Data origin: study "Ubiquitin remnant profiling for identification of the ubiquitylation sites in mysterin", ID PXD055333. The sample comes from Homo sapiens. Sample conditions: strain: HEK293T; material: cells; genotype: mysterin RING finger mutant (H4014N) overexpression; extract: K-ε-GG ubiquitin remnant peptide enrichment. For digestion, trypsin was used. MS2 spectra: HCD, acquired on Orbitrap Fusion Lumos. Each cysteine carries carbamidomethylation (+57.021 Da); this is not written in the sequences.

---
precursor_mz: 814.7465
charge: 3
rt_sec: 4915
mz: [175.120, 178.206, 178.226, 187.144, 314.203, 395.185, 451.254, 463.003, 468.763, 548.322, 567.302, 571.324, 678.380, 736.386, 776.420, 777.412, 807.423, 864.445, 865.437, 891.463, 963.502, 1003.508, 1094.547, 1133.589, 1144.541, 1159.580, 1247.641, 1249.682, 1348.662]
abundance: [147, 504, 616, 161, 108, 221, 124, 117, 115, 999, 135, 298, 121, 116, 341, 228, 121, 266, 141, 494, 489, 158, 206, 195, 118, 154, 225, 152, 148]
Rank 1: WAHLDIAGVMTNK[GG]DEVPYLR
Posterior probability: 99%
Elemental formula: C109H168N30O32S
Precursor mass error: +0.6 ppm
Bond coverage: 12 of 19
Organism: Homo sapiens
Order not fixed by the main ion series: W1-H3, L4-I6, E15-V16, P17-L19
Ion assignments:
175.120  y1
548.322  y4
776.420  y6
891.463  y7
1133.589  y8
567.302  y8²⁺
1247.641  y9
1348.662  y10
395.185  b3
736.386  b6
807.423  b7
864.445  b8
963.502  b9
1094.547  b10